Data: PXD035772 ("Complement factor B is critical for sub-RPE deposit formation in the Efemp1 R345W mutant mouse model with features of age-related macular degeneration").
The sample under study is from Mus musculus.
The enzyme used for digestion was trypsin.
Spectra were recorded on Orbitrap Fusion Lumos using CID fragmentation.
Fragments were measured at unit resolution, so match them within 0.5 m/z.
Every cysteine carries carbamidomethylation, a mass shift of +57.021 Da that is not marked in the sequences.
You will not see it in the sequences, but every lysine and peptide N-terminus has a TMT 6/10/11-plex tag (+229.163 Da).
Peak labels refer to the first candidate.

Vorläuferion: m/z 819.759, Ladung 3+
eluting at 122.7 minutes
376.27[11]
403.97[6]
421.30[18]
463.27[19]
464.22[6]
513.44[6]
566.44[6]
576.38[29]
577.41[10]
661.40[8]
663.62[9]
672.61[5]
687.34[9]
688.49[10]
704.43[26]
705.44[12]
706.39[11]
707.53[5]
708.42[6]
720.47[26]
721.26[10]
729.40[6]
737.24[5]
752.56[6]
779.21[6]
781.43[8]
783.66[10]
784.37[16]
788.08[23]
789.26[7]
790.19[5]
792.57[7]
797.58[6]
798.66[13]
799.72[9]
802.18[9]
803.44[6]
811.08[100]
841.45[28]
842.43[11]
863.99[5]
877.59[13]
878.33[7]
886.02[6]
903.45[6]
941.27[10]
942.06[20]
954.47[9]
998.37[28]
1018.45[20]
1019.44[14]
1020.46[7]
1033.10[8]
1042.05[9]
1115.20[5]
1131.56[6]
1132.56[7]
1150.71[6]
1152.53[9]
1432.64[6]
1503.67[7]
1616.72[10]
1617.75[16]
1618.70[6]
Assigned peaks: 576.38 [y3]; 998.37 [b16(2+)]; 841.45 [y5]; 720.47 [y11(2+)]; 704.43 [y4]; 1018.45 [b7]; 463.27 [y2]; 421.30 [y5(2+)]; 784.37 [b5-H2O]; 1019.44 [b7 isotope]; 877.59 [b14(2+)]; 705.44 [y4 isotope]; 842.43 [y5 isotope]; 376.27 [y1]; 577.41 [y3 isotope]; 941.27 [b15(2+)]; 1616.72 [b13]; 687.34 [y4-NH3]; 954.47 [y6]; 1503.67 [b12]; 464.22 [y2 isotope]; 752.56 [b12(2+)]; 903.45 [b6]; 1432.64 [b11]; 1131.56 [b8]
Sequence: ETNNNTDLGEDAIHQLSK (0.99)
Elemental formula: C97[13C]8H171N27[15N]2O38
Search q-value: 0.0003
Species: Mus musculus
Precursor neutral mass: 2456.255 Da
Residues whose order the peaks leave open: E1-T6, G9-D11